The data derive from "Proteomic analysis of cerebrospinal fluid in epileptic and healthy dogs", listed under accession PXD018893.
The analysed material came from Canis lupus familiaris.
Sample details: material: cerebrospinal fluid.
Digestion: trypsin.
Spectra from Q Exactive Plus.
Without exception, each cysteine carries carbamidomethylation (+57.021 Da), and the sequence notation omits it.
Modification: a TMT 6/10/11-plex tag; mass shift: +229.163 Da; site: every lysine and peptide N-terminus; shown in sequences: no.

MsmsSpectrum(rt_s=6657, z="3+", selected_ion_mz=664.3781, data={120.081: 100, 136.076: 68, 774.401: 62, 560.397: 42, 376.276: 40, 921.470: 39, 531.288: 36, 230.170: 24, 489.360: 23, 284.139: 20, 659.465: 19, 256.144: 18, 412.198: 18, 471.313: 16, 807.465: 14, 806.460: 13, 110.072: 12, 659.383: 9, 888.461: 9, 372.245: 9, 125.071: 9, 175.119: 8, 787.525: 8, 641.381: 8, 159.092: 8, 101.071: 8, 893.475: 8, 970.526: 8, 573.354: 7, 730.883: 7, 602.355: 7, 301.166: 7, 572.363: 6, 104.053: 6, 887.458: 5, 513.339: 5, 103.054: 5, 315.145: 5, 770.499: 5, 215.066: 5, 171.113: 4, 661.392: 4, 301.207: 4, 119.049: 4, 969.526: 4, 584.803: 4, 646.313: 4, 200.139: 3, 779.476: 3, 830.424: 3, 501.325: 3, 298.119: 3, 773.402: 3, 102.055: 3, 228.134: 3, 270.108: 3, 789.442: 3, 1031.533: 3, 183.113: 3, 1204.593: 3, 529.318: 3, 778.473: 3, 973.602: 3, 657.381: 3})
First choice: AAVMGDFPWQVAIK
Certainty: 99%
Modifications: only the fixed ones
Chemical formula: C88[13C]8H149N19[15N]2O22S
Mass error: +0.4 ppm
Bond coverage: 12 of 13
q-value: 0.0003
Protein's organism: Canis lupus
Residues whose order the peaks leave open: G5-D6
Fragment matches: 120.081 immonium F, 774.401 b6, 560.397 y3, 376.276 y1, 921.470 b7, 230.170 tag ion, 489.360 y2, 284.139 PW internal, 659.465 y4, 256.144 PW-CO internal, 412.198 PWQ internal, 471.313 b3, 372.245 b2, 787.525 y5, 159.092 immonium W, 101.071 immonium Q, 893.475 a7, 602.355 b4, 104.053 immonium M, 315.145 WQ internal, 770.499 y5-NH3, 171.113 AV internal, 301.207 b1, 200.139 QV-CO internal, 228.134 QV internal, 1204.593 b9, 973.602 y6